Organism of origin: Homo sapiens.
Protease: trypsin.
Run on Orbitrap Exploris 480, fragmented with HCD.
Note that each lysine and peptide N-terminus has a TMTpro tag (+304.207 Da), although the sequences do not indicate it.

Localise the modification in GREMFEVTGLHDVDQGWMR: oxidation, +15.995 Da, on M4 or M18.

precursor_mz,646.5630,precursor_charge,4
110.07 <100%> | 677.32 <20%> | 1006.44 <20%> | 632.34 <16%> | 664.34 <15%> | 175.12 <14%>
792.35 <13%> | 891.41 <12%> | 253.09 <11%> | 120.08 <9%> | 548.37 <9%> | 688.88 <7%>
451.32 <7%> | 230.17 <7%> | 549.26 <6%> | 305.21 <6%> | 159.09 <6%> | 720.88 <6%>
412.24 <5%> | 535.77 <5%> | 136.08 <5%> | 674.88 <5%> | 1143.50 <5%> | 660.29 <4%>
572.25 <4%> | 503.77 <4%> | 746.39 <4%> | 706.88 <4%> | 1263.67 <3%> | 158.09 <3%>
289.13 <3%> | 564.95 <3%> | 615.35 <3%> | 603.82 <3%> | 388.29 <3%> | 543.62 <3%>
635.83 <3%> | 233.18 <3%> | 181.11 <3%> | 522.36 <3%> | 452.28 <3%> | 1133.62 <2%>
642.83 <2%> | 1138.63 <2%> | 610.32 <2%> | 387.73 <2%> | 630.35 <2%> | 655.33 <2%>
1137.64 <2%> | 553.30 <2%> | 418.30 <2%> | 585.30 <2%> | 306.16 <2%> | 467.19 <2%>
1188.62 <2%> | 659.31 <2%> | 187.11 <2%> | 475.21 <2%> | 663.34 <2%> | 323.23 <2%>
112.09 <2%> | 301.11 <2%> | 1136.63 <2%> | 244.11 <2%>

Localization to M4 is in line with b9++ at 664.34, y5 at 677.32 and y8 at 1006.44; localization to M18 is not. The modification is located at M4, i.e. GREM(ox)FEVTGLHDVDQGWMR.

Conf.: near certain, 99%
Fragment ions: 110.07 = immonium H; 677.32 = y5; 1006.44 = y8; 664.34 = b9++; 175.12 = y1; 792.35 = y6; 891.41 = y7; 253.09 = internal HD; 120.08 = immonium F; 549.26 = y4; 305.21 = cleaved tag; 159.09 = immonium W; 720.88 = b10++; 535.77 = b6++; 1143.50 = y9; 660.29 = y5-NH3; 572.25 = y9++; 1263.67 = b9-CH4SO; 158.09 = y1-NH3; 289.13 = y2-NH3; 564.95 = b12+++; 635.83 = b8++; 630.35 = b3-NH3; 655.33 = b9-H2O++; 585.30 = b7++; 306.16 = y2; 467.19 = internal HDVD; 475.21 = y3-NH3; 112.09 = immonium R-NH3; 301.11 = internal DQG; 244.11 = internal GW